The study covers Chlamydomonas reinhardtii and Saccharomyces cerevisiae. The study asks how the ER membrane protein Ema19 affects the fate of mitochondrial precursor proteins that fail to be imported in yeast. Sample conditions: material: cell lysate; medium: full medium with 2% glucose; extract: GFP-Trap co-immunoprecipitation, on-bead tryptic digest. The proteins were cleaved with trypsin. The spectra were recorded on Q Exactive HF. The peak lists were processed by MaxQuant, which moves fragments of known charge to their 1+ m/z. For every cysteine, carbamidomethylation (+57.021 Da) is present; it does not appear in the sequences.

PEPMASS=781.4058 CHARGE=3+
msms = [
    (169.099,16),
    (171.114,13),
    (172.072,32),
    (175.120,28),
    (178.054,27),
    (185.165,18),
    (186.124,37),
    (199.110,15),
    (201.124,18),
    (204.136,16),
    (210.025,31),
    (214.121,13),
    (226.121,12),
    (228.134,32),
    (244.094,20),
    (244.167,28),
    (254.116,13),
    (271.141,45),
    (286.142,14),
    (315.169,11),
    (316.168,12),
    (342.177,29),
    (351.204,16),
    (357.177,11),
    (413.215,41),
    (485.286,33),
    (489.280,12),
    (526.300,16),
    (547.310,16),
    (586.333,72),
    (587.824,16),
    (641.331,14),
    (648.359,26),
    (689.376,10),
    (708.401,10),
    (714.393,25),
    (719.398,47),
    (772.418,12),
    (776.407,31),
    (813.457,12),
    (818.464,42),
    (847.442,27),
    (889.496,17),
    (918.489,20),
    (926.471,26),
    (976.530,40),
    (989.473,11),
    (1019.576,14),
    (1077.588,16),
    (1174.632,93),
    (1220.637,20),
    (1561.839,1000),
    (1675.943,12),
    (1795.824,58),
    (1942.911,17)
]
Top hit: NVQAIDLGDIEPTSAVATGIETK - near certain, 99%
Monoisotopic mass: 2341.2013 Da
Explained intensity: 23%
Backbone bonds with an ion: 14 of 22
Protein match: Vesicular-fusion protein SEC18 (SEC18, P18759)
Organism: Saccharomyces cerevisiae
Assignments: a2 at 186.124 | b2 at 214.121 | int DLG at 286.142 | y6-17^2 at 316.168 | b3 at 342.177 | int PTSA at 357.177 | b4 at 413.215 | b5 at 526.300 | y5 at 547.310 | y12^2 at 587.824 | b6 at 641.331 | y6 at 648.359 | y7 at 719.398 | y8 at 818.464 | y9 at 889.496 | b9 at 926.471 | y10 at 976.530 | y11 at 1077.588 | y12 at 1174.632